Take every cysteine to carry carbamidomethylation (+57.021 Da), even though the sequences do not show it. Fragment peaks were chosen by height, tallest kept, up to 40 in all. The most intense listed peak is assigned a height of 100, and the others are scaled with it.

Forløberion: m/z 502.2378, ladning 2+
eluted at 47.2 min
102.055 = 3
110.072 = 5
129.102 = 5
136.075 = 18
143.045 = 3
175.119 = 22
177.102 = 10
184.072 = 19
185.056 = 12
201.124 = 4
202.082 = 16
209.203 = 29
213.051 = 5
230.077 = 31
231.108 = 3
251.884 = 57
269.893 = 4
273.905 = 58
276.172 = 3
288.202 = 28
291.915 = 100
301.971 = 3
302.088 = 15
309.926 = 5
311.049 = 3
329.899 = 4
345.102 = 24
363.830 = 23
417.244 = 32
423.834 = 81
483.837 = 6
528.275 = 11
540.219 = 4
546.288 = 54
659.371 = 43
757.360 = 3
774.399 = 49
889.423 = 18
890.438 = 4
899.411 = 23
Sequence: NDDLEEIR
Chance of being right: 80%
Also possible: NDDIEELR (20%)
The sequence fits with Ile and with Leu.
Neutral mass: 1002.461 Da
Fragment assignments (top candidate): y4 546.288; y6 774.399; y5 659.371; y3 417.244; b2 230.077; y2 288.202; b3 345.102; y1 175.119; y7 889.423; a2 202.082; y4-H2O 528.275; b2-NH3 213.051; Imm-E 102.055

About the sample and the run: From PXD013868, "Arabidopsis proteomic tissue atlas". Species sampled: Arabidopsis thaliana. The sample: strain: Columbia-0; genotype: wild type. The digestion used trypsin. Run on Q Exactive HF, fragmented with HCD.